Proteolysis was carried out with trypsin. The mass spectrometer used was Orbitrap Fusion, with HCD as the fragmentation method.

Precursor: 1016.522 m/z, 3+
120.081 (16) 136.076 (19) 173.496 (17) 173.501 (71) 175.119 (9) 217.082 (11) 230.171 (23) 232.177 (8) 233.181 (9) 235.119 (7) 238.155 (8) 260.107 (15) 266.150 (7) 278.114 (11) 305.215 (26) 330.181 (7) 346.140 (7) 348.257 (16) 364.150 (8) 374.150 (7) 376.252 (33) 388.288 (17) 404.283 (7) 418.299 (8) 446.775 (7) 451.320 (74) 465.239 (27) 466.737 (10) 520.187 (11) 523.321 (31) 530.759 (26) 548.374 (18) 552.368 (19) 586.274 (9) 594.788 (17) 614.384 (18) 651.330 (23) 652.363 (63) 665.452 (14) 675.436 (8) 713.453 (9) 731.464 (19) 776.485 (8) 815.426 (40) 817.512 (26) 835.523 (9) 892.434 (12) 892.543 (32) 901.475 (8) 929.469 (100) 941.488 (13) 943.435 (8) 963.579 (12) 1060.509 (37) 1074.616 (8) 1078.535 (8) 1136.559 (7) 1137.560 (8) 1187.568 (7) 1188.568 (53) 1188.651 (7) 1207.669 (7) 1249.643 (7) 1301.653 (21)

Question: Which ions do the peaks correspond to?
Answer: 120.081 imm. F, 136.076 imm. Y, 217.082 internal-SE, 260.107 internal-MQ, 278.114 internal-YN, 305.215 intact tag, 346.140 internal-FSE-H2O, 348.257 a1, 364.150 internal-FSE, 374.150 internal-NMQ, 376.252 b1, 451.320 y1, 523.321 b2, 552.368 y2, 652.363 b3, 665.452 y3, 815.426 b4, 835.523 y5-CH4SO, 892.543 y6-CH4SO, 901.475 a5, 929.469 b5, 963.579 y7-CH4SO, 1060.509 b6, 1188.568 b7, 1301.653 b8

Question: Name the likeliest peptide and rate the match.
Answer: [TMTpro]-AFEYNMQIFSELDQAGSM[Oxidation]LTK[TMTpro]
Estimated probability: 90%